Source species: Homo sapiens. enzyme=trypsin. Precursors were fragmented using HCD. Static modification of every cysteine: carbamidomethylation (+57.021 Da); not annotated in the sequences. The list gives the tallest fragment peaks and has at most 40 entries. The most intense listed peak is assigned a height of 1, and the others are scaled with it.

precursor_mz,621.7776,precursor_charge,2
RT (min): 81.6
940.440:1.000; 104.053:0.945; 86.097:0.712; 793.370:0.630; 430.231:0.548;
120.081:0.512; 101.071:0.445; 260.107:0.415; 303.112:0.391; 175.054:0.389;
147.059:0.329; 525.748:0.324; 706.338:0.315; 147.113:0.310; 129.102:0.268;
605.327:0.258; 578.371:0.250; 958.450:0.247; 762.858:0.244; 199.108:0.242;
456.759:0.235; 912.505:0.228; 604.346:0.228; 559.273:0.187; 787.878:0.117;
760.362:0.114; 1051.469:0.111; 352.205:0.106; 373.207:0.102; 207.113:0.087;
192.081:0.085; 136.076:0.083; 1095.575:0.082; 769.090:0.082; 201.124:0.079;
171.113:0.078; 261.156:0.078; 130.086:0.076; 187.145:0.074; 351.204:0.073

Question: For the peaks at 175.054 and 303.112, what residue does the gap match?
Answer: Gap 128.058: glutamine (Q), residue mass 128.059.

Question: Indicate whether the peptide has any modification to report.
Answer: Yes, it has carbamylation on the N-terminus.

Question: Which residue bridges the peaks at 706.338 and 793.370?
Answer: Delta = 87.032; match: serine (S) (residue mass 87.032).

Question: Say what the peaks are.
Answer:
ion	m/z
y1	147.113
y3	373.207
y4	430.231
y5	559.273
y6	706.338
y7	793.370
y8	940.440
b1	175.054
b2	303.112
y1-18	129.102
y1-17	130.086
y9-17	1051.469
y9-18^2	525.748
a1	147.059
imm(Q)	101.071
imm(M)	104.053
imm(F)	120.081

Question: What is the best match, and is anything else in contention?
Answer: [Carbamyl]-MQFSFEGPEK
P(correct): 0.99

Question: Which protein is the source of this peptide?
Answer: IQ motif and SEC7 domain-containing protein 1 (IQSEC1, Q6DN90), residues 177 to 186.

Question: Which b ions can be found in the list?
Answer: b1 and b2.

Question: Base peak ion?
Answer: The annotation at m/z 940.440 is y8, which stands for the last 8 residues (FSFEGPEK), charge 1+.

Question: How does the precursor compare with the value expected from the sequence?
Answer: The error is +1.6 ppm relative to the theoretical m/z of 621.7766.